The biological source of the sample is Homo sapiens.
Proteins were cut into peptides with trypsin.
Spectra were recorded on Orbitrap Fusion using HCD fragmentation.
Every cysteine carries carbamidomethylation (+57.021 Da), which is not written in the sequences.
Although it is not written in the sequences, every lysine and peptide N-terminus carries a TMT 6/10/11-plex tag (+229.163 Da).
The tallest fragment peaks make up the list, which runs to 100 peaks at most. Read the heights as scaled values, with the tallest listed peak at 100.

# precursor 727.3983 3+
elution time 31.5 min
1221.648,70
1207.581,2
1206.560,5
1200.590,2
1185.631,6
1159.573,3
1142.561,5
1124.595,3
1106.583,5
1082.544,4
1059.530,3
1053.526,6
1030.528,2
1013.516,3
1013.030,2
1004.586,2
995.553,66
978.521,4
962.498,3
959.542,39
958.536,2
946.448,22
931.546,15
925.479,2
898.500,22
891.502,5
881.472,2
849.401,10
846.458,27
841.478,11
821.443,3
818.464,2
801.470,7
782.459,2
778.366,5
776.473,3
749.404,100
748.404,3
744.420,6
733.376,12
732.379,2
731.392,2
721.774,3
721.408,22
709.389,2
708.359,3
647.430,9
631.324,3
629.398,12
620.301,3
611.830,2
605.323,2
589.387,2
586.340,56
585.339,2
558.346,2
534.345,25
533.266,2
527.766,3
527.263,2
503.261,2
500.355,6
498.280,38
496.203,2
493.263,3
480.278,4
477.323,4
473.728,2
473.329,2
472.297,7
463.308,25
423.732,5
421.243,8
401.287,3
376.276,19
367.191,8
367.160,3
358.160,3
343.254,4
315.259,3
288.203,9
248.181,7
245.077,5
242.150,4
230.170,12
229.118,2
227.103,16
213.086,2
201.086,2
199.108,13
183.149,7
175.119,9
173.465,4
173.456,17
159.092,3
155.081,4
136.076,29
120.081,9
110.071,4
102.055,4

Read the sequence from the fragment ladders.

Converting the precursor at m/z 727.3983 (3+) to neutral mass gives 2179.173 Da.

For the y series, read from the C-terminus and start from water plus a proton (19.018):
y1 175.119: +156.101 = R
y2 288.203: +113.084 = L/I
y3 401.287: +113.084 = L/I
y4 500.355: +99.068 = V
y5 629.398: +129.043 = E
y6 744.420: +115.022 = a mass that would fit D
y7 841.478: +97.058 = P
y8 898.500: +57.022 = G
y9 995.553: +97.053 = P
y10 1124.595: +129.042 = E
y11 1221.648: +97.053 = P
Difference between MH+ and the last y ion: 958.53 = an unassigned stretch

Here is the b series, read from the N-terminus and starting from a proton (1.007):
b1 343.254: +342.247 = L/I with the terminal +229.16
b2 472.297: +129.043 = E
b3 586.340: +114.043 = N
b4 749.404: +163.064 = Y
b5 846.458: +97.054 = P
b6 959.542: +113.084 = L/I
b8 1185.631: +226.089 = perhaps E + P (order unknown)

Combined: LENYPLPEPGP[115.022 Da]EVLLR. These steps give only the mass of each gap. Any L could be I.

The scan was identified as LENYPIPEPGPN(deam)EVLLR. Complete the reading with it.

115.022 Da is N(deam), whose residues add up to 115.027.
Its calculated mass is 2179.173 Da, and the precursor gives 2179.173.

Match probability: 99%
Fragment matches: imm. E at 102.055, imm. Y at 136.076, internal-PG at 155.081, y1 at 175.119, internal-PE-CO at 199.108, internal-PN(deam) at 213.086, internal-PE at 227.103, internal-EV at 229.118, tag ion at 230.170, internal-N(deam)E at 245.077, y2 at 288.203, a1 at 315.259, b1 at 343.254, internal-PGPN(deam) at 367.160, y3 at 401.287, y7(2+) at 421.243, b2 at 472.297, internal-PGPN(deam)E at 496.203, y9(2+) at 498.280, y4 at 500.355, a3 at 558.346, b3 at 586.340, y5 at 629.398, a4 at 721.408, b4-H2O at 731.392, b4-NH3 at 732.379, y6 at 744.420, b4 at 749.404, a5 at 818.464, y7 at 841.478, b5 at 846.458, y8-NH3 at 881.472, y8 at 898.500, a6 at 931.546, b6 at 959.542, y9-NH3 at 978.521, y9 at 995.553, y10-H2O at 1106.583, y10 at 1124.595, b8 at 1185.631, y11 at 1221.648